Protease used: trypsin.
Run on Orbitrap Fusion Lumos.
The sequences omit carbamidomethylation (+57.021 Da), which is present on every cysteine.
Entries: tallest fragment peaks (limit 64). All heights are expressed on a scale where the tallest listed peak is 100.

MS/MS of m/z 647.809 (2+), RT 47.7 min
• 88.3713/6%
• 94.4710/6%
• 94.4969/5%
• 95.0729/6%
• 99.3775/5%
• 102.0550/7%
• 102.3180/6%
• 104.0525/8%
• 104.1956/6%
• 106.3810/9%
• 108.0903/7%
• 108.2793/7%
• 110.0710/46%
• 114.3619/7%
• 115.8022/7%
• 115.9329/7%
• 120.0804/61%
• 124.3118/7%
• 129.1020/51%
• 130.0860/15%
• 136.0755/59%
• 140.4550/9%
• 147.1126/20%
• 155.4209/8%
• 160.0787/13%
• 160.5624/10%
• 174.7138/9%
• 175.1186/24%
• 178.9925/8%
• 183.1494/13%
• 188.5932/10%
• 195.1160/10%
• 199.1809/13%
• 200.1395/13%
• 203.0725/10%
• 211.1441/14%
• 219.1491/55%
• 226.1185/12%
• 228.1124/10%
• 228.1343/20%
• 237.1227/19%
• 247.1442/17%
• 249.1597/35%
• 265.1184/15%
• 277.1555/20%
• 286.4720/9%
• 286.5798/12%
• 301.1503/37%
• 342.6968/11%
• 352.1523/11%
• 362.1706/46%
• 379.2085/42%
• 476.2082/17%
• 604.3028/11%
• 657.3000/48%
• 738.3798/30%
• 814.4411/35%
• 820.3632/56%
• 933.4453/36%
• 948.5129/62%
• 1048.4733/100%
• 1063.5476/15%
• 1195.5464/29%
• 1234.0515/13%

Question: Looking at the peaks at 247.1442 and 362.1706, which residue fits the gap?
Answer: The gap comes to 115.0264. The residue that fits is aspartate (D), residue mass 115.0269.

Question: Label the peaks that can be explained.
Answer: 175.1186 (y1 +R); 379.2085 (y3 +GF); 657.3000 (y5 +YD); 820.3632 (y6 +Y); 933.4453 (y7 +L); 1048.4733 (y8 +D); 1195.5464 (y9 +F); 247.1442 (b2 +VF); 362.1706 (b3 +D); 219.1491 (a2); 249.1597 (int. LY-28); 277.1555 (int. LY); 120.0804 (imm(F)); 136.0755 (imm(Y))

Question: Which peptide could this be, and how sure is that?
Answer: VFDLYYDGFR
Match confidence: almost certain, 99%
Also possible: none in contention

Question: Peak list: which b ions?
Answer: b2 and b3.

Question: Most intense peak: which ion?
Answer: m/z 1048.4733 is due to y8, that is, the last 8 residues (DLYYDGFR), charge 1+.

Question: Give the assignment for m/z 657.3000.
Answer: m/z 657.3000 = y5; the last 5 residues (YDGFR), charge 1+.

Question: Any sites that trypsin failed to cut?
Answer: No, none.